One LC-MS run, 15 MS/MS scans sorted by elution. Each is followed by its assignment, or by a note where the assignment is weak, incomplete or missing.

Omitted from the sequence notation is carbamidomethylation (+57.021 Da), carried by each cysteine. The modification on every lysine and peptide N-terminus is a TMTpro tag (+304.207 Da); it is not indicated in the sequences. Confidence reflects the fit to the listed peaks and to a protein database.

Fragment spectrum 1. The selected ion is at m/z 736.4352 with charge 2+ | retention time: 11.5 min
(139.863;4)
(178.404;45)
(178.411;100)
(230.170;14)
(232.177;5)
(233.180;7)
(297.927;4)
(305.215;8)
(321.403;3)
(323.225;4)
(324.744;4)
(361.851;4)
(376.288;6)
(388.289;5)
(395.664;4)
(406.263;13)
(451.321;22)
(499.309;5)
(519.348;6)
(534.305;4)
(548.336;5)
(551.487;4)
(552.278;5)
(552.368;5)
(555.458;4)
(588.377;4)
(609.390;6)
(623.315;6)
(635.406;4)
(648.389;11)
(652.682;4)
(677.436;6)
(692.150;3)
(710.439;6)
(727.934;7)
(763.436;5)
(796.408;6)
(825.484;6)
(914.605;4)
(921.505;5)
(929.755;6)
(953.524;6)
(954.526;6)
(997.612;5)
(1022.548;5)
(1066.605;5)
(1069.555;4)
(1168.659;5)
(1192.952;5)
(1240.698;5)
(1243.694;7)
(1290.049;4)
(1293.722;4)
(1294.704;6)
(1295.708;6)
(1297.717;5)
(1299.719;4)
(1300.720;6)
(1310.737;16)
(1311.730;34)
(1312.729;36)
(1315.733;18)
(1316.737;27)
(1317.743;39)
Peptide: TIENTGTK, probability 0.90
PTMs: only the fixed ones
Calculated mass: 1470.8539 Da
Bond coverage: 7 of 7
Taxon: Homo sapiens
Termini: one end was not made by the enzyme
Peak identities:
mz,ion
305.215,tag ion
406.263,b1
451.321,y1
519.348,b2
552.368,y2
609.390,y3
648.389,b3
710.439,y4
953.524,y6
954.526,y6 isotope
1066.605,y7

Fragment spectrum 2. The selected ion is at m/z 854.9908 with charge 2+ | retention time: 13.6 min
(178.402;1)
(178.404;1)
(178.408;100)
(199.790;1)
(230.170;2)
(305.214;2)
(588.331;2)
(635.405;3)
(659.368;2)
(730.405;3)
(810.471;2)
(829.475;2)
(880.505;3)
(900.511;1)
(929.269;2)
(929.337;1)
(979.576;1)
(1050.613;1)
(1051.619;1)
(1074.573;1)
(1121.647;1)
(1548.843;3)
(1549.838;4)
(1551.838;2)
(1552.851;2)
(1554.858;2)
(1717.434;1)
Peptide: PGEAAVASSPSK, probability 0.90
PTMs: only the fixed ones
Calculated mass: 1707.9652 Da
Bond coverage: 6 of 11
Taxon: Homo sapiens
Peak identities:
mz,ion
305.214,tag ion
588.331,b3
635.405,y3
659.368,b4
730.405,b5
829.475,b6
880.505,y6
900.511,b7
979.576,y7
1050.613,y8
1051.619,y8 isotope
1074.573,b9
1121.647,y9

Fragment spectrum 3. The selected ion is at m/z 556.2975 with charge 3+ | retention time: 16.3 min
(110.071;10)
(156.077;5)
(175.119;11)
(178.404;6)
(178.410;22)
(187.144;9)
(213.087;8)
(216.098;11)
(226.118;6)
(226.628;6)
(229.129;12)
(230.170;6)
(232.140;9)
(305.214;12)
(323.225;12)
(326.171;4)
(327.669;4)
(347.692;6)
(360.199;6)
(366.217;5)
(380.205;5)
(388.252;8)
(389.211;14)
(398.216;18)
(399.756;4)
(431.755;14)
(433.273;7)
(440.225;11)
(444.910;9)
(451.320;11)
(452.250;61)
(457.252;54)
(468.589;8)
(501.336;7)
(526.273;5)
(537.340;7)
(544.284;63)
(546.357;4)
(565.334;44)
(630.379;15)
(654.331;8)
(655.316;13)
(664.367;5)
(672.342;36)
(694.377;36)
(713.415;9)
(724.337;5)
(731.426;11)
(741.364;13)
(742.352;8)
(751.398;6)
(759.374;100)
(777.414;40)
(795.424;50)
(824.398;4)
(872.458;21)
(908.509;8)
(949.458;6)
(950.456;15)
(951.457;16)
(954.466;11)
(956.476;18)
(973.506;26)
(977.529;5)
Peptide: M(+15.99)LETLSQSPQGR, probability 0.99
PTMs: oxidation on M1
Calculated mass: 1665.8681 Da
Bond coverage: 11 of 11
Taxon: Homo sapiens
Termini: one end was not made by the enzyme
Peak identities:
mz,ion
175.119,y1
216.098,SQ internal
226.118,PQ internal
229.129,y4++
232.140,y2
305.214,tag ion
327.669,y6-H2O++
360.199,y3
440.225,y4-NH3
452.250,b1
457.252,y4
501.336,b2-CH4SO
526.273,y5-H2O
537.340,a2
544.284,y5
565.334,b2
630.379,b3-CH4SO
654.331,y6-H2O
655.316,y6-NH3
672.342,y6
694.377,b3
731.426,b4-CH4SO
741.364,y7-H2O
742.352,y7-NH3
759.374,y7
777.414,b4-H2O
795.424,b4
872.458,y8
908.509,b5
956.476,y9-NH3
973.506,y9
977.529,b6-H2O

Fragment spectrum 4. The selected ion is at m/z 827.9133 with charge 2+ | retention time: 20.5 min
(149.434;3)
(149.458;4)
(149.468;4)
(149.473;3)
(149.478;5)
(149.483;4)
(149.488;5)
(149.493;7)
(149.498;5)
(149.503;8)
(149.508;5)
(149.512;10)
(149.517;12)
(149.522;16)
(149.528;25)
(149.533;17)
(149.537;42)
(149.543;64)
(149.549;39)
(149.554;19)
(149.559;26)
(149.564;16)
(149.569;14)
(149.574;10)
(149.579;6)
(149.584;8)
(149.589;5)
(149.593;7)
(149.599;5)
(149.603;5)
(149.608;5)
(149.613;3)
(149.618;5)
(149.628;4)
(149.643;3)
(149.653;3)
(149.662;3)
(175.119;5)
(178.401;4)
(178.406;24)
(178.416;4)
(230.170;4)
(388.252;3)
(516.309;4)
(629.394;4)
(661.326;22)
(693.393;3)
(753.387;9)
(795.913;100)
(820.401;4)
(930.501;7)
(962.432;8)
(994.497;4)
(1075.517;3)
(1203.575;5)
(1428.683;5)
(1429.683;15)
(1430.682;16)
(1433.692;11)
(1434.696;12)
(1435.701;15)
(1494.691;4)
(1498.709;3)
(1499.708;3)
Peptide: M(+15.99)QIWDTAGQER, probability 0.75; alternatively something else, probability 0.25
Peak identities:
mz,ion
175.119,y1
516.309,b2-CH4SO
629.394,b3-CH4SO
661.326,y6
693.393,b3
795.913,precursor-CH4SO++
930.501,b5-CH4SO
962.432,y8
994.497,b5
1075.517,y9
1203.575,y10

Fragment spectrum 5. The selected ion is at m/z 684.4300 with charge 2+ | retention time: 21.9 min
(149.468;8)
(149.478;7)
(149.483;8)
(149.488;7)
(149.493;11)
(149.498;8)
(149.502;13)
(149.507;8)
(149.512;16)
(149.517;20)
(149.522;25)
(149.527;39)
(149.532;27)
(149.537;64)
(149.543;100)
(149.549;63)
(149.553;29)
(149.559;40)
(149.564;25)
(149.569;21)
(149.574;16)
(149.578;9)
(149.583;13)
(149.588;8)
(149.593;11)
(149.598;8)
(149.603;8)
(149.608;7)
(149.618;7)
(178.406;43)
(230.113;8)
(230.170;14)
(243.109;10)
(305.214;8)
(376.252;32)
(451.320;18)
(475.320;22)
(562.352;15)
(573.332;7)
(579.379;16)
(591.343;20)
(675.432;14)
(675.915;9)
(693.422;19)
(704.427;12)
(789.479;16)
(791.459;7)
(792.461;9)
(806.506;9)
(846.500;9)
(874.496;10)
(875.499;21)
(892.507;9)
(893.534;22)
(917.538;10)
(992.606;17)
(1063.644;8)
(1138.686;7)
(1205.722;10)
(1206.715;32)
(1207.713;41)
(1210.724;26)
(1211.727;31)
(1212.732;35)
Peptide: AVSLNGAK, probability 0.99
PTMs: only the fixed ones
Calculated mass: 1366.8429 Da
Bond coverage: 7 of 7
Taxon: Homo sapiens
Termini: one end was not made by the enzyme
Peak identities:
mz,ion
305.214,tag ion
376.252,b1
451.320,y1
475.320,b2
562.352,b3
579.379,y3
675.432,b4
675.915,precursor-NH3++
693.422,y4
789.479,b5
806.506,y5
846.500,b6
893.534,y6
917.538,b7
992.606,y7

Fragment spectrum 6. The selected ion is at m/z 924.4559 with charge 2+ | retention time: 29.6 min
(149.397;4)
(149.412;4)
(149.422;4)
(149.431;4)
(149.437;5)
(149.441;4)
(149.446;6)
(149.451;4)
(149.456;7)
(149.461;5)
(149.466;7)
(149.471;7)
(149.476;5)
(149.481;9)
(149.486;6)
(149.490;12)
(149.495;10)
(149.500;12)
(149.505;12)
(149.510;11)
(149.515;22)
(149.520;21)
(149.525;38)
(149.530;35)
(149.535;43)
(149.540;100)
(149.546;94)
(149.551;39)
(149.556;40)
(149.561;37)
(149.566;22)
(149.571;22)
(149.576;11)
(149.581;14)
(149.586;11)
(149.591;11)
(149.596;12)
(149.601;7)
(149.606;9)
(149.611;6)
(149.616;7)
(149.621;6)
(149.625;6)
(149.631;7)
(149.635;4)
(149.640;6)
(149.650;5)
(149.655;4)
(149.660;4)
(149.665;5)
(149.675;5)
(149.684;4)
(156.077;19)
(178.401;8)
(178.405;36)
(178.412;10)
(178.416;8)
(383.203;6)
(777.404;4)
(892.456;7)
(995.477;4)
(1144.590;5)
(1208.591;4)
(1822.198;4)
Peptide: QQTDM(+15.99)AVNWAGGLH, probability 0.40; alternatively something else, probability 0.60
Peak identities:
mz,ion
156.077,y1
383.203,y4
777.404,b4
892.456,precursor-CH4SO++
995.477,b6
1144.590,b8-CH4SO
1208.591,b8

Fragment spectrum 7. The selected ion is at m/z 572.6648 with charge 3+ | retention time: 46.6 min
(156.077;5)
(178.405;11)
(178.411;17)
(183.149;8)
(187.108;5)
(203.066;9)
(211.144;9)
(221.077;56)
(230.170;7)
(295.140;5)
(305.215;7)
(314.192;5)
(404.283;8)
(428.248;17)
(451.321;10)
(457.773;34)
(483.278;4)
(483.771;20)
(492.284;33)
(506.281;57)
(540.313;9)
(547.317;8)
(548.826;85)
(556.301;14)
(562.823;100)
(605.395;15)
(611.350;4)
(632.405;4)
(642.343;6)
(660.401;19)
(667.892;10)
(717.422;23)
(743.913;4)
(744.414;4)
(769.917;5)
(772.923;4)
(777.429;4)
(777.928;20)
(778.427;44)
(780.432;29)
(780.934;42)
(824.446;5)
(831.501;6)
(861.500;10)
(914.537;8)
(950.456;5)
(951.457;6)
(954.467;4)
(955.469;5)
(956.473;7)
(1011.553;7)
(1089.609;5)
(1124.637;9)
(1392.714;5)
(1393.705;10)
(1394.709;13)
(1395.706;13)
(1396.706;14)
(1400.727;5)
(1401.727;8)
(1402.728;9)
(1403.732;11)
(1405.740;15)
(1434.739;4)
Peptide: unidentified

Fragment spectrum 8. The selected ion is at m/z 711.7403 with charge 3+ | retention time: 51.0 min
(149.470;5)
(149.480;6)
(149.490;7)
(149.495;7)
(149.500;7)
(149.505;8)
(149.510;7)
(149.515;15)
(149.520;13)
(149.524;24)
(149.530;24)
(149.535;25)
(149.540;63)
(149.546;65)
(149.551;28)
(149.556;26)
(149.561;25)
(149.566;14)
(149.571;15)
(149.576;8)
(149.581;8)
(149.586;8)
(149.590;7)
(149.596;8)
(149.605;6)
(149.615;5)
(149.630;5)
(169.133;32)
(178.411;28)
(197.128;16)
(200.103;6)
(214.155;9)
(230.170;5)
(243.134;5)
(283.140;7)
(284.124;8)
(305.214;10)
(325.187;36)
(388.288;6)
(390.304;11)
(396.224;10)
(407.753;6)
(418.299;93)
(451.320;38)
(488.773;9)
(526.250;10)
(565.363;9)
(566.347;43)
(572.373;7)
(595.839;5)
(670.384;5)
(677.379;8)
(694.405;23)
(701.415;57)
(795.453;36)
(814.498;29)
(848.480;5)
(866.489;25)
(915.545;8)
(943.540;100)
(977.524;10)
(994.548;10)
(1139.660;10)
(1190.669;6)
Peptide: LPGELEPVQATQN(+0.98)K, probability 0.98
PTMs: deamidation on N13
Calculated mass: 2132.1974 Da
Bond coverage: 11 of 13
Taxon: Homo sapiens
Peak identities:
mz,ion
169.133,PV-CO internal
197.128,PV internal
200.103,QA internal
243.134,EL internal
284.124,PGE internal
305.214,tag ion
325.187,PVQ internal
390.304,a1
396.224,PVQA internal
418.299,b1
451.320,y1
488.773,y6-H2O++
526.250,PGELE internal
566.347,y2
572.373,b3
595.839,y8++
677.379,y3-NH3
694.405,y3
701.415,b4
795.453,y4
814.498,b5
848.480,y5-H2O
866.489,y5
915.545,a6
943.540,b6
977.524,y6-NH3
994.548,y6
1139.660,b8
1190.669,y8

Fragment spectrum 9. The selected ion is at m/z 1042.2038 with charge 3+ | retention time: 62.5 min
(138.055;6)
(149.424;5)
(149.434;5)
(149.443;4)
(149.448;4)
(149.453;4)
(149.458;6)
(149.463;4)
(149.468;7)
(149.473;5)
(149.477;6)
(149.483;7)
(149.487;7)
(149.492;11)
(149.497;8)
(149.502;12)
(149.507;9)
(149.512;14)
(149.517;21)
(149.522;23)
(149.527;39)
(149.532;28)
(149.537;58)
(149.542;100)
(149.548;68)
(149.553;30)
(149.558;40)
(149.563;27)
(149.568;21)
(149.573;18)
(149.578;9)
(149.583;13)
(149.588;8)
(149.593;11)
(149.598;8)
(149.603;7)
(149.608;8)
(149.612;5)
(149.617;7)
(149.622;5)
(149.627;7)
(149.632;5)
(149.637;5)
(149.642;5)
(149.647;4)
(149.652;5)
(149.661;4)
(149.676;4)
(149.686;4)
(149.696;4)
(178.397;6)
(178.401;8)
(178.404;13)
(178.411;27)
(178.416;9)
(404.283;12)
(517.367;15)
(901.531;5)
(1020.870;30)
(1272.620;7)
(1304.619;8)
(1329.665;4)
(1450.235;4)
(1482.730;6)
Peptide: none found

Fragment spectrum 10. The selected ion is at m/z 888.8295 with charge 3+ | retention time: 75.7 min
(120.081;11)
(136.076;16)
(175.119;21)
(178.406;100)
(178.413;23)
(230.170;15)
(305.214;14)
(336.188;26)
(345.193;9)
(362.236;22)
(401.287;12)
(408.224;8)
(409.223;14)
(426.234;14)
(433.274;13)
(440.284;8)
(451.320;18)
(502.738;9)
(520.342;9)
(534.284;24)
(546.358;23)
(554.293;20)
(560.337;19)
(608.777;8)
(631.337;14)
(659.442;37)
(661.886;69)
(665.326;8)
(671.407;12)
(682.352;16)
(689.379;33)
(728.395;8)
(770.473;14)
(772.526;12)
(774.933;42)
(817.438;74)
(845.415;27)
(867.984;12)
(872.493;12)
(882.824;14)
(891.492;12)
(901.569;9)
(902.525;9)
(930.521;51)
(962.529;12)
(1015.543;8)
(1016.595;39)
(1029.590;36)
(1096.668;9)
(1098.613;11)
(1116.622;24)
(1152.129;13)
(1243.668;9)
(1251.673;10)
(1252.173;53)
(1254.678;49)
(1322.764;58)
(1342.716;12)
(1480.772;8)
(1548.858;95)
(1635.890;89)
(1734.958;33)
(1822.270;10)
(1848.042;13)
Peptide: unknown

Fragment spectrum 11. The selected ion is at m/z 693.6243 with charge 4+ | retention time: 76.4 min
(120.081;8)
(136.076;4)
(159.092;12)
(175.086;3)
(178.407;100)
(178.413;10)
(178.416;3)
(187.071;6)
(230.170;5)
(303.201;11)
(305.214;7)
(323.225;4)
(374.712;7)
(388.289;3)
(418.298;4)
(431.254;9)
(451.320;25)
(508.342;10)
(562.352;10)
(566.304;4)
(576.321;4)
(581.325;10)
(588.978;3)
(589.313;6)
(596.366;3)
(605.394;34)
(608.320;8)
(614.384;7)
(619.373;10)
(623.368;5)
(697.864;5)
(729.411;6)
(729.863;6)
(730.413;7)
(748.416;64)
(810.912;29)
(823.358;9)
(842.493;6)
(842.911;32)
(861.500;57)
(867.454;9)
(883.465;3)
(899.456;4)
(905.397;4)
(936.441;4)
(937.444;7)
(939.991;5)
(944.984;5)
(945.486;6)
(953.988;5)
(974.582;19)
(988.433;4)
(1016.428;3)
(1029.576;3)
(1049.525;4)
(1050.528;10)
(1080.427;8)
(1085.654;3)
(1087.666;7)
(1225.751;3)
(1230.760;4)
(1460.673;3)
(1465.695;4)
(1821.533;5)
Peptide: SGLGELILPENEPGSSIM(+15.99)PGK + a sodium ion in place of a proton (+21.982 Da) (site open), probability 0.85; alternatively SGLGELILPENEP(+15.99)GSSIMPGK + a sodium ion in place of a proton (+21.982 Da) (site open), probability 0.05
The peaks do not settle the modification site.
Taxon: Homo sapiens
Peak identities, taking the likeliest candidate:
mz,ion
187.071,GE internal
303.201,y3++
305.214,tag ion
431.254,b2-H2O
451.320,y1
508.342,y2
562.352,b3
605.394,y3
619.373,b4
697.864,y11-CH4SO++
729.863,y11++
748.416,b5
810.912,y13-CH4SO++
842.911,y13++
861.500,b6
867.454,y14-CH4SO++
899.456,y14++
974.582,b7
1087.666,b8

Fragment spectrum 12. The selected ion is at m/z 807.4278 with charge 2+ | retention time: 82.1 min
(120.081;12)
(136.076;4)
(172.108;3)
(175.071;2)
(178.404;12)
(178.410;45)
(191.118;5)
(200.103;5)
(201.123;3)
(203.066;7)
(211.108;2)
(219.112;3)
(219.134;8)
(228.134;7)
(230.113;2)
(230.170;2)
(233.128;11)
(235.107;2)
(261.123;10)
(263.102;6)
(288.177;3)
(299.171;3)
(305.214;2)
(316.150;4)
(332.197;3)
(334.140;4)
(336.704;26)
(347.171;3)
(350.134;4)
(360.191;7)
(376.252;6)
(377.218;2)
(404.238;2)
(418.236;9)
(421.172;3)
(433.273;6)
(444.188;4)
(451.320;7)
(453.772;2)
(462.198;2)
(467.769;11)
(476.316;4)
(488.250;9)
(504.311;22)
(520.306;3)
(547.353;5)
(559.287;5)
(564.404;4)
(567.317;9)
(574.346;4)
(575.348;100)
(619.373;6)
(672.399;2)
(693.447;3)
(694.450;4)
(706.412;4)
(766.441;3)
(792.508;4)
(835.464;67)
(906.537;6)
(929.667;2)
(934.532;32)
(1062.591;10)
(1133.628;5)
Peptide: AGAAPYVQAFDSL, probability 0.99
PTMs: only the fixed ones
Calculated mass: 1612.8422 Da
Bond coverage: 10 of 12
Taxon: Homo sapiens
Termini: one end was not made by the enzyme
Peak identities:
mz,ion
120.081,imm F
136.076,imm Y
172.108,QA-CO internal
175.071,DS-CO internal
191.118,AF-CO internal
200.103,QA internal
201.123,y2-H2O
203.066,DS internal
219.112,AF internal
219.134,y2
228.134,VQ internal
233.128,PY-CO internal
235.107,FD-CO internal
261.123,PY internal
263.102,FD internal
299.171,VQA internal
305.214,tag ion
316.150,y3-H2O
334.140,AFD internal
347.171,QAF internal
350.134,FDS internal
360.191,PYV internal
376.252,b1
421.172,AFDS internal
433.273,b2
462.198,QAFD internal
476.316,a3
488.250,PYVQ internal
504.311,b3
547.353,a4
559.287,PYVQA internal
575.348,b4
672.399,b5
835.464,b6
906.537,a7
934.532,b7
1062.591,b8
1133.628,b9

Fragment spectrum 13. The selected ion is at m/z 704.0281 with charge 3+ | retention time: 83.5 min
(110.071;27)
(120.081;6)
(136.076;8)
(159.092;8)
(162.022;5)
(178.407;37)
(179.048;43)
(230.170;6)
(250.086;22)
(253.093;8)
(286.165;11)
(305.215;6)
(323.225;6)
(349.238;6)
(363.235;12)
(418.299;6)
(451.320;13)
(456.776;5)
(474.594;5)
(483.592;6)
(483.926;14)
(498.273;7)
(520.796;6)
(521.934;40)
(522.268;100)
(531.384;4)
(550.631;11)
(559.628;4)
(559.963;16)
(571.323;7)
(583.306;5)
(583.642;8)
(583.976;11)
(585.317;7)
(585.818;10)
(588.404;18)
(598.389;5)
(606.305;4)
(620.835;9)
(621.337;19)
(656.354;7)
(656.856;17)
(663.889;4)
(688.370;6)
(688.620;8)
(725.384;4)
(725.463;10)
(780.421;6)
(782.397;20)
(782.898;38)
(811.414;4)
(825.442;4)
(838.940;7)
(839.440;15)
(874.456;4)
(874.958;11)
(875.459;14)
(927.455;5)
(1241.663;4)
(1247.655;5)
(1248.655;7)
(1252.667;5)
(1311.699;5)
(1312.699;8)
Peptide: LLGHWEEAAHDLALAC, probability 0.99
PTMs: only the fixed ones
Calculated mass: 2109.0638 Da
Bond coverage: 13 of 15
Termini: one end was not made by the enzyme
Peak identities:
mz,ion
110.071,imm H
159.092,imm W
179.048,y1
250.086,y2
305.215,tag ion
363.235,b4++
418.299,b1
520.796,b6++
531.384,b2
585.317,b7++
588.404,b3
620.835,b8++
656.354,b9++
725.463,b4
782.397,b11++
782.898,b11++ isotope
838.940,b12++
874.456,b13++
1311.699,b9

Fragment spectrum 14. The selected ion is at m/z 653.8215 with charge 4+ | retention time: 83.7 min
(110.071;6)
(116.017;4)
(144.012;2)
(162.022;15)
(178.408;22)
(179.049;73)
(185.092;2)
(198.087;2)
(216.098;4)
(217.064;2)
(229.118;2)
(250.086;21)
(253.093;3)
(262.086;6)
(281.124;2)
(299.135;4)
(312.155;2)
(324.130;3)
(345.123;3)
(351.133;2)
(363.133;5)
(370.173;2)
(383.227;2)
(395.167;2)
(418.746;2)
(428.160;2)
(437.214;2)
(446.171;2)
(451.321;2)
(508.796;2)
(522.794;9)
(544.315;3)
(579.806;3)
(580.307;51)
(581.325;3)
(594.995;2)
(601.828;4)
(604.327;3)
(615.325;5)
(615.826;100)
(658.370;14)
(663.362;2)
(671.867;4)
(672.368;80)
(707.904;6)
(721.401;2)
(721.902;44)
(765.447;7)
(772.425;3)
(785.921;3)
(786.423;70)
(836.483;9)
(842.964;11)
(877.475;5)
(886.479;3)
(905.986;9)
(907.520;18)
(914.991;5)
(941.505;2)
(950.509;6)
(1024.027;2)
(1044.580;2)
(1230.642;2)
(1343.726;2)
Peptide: FEALAAHDALVELSGAM(+15.99)NTTAC, probability 0.99
PTMs: oxidation on M17
Calculated mass: 2611.2583 Da
Bond coverage: 18 of 21
Taxon: Homo sapiens
Termini: one end was not made by the enzyme
Peak identities:
mz,ion
110.071,imm H
179.049,y1
198.087,NT-H2O internal
216.098,NT internal
229.118,VE internal
250.086,y2
253.093,HD internal
262.086,M(+15.99)N internal
324.130,AHD internal
345.123,M(+15.99)NT-H2O internal
351.133,y3
363.133,M(+15.99)NT internal
395.167,AAHD internal
437.214,HDAL internal
522.794,b7++
580.307,b8++
581.325,b2
615.826,b9++
663.362,b10-H2O++
672.368,b10++
721.902,b11++
765.447,b4
786.423,b12++
836.483,b5
842.964,b13++
877.475,b14-H2O++
886.479,b14++
905.986,b15-H2O++
907.520,b6
914.991,b15++
941.505,b16-H2O++
950.509,b16++
1024.027,b17++
1044.580,b7
1230.642,b9
1343.726,b10

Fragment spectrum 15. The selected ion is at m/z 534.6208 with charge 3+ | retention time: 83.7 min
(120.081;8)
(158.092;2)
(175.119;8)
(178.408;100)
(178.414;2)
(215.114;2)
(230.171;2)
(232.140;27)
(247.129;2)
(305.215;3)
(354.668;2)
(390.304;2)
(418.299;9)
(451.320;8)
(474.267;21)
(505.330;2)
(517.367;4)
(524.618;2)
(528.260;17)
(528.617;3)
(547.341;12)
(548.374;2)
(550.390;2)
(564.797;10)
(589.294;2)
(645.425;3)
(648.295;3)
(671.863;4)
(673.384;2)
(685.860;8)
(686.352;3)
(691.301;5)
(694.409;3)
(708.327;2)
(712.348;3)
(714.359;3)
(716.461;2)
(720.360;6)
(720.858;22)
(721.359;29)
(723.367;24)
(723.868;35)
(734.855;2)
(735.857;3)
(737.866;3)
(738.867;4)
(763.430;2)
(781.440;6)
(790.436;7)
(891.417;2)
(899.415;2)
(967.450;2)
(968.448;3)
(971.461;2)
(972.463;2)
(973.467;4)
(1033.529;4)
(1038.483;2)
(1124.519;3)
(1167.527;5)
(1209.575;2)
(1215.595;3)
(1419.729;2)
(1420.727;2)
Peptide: IEFSLPDLEGR with a sodium ion in place of a proton (+21.982 Da) (unlocalised), probability 0.90
Taxon: Homo sapiens
Peak identities:
mz,ion
120.081,imm F
158.092,y1-NH3
175.119,y1
215.114,y2-NH3
232.140,y2
305.215,tag ion
354.668,y6++
390.304,a1
418.299,b1
474.267,y4
528.260,y9++
528.617,precursor-H2O+++
547.341,b2
691.301,y6-NH3
694.409,b3
708.327,y6
763.430,b4-H2O
781.440,b4
891.417,y8-NH3
1038.483,y9-NH3
1167.527,y10-NH3

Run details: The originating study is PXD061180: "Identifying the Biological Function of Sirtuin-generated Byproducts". The sample originates from Homo sapiens. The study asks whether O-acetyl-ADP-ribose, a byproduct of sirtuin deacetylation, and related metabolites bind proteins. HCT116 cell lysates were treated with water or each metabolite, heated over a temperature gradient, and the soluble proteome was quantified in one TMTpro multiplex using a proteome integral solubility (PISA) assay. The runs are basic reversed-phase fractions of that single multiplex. Sample conditions: strain: HCT116; material: cell lysate; extract: soluble fraction after 48-58 °C heat gradient; multiplexed treatments: water control, O-acetyl-ADP-ribose, ADP-ribose, nicotinamide, NAD, AMP (1 mM each). Peptides were generated by digestion with trypsin. The measurements used Orbitrap Fusion Lumos as the mass spectrometer and HCD for fragmentation.